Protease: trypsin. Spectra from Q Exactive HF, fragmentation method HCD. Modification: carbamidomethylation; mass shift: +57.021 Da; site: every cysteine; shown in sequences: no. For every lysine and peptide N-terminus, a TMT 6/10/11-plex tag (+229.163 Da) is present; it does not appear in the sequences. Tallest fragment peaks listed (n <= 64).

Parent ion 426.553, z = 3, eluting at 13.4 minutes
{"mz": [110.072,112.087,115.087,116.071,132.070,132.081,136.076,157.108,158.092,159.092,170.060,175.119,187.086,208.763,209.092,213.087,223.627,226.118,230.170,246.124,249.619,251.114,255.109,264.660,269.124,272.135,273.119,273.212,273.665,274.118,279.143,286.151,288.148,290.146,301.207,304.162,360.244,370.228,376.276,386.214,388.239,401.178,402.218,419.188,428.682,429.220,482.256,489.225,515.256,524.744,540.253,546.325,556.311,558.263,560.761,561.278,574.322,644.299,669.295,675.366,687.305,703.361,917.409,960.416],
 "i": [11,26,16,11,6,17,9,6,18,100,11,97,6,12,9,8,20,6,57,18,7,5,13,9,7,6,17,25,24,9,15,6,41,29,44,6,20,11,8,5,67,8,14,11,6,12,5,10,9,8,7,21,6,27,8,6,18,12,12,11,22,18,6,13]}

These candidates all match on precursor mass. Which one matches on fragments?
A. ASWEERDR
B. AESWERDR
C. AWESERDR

A

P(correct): 99%
Fragment matches: 112.09: immonium R-NH3 | 157.11: y1-H2O | 158.09: y1-NH3 | 159.09: immonium W | 175.12: y1 | 223.63: y3^2 | 230.17: cleaved tag | 246.12: int(SW-CO) | 272.14: y2-H2O | 273.12: y2-NH3 | 273.21: a1 | 274.12: int(SW) | 279.14: y4-H2O^2 | 286.15: int(ER) | 288.15: y4^2 | 290.15: y2 | 301.21: b1 | 360.24: a2 | 370.23: b2-H2O | 388.24: b2 | 401.18: int(ERD) | 429.22: y3-NH3 | 489.23: y7^2 | 546.33: a3 | 556.31: b3-H2O | 558.26: y4-NH3 | 574.32: b3 | 675.37: a4 | 687.31: y5-NH3 | 703.36: b4 | 960.42: y7-NH3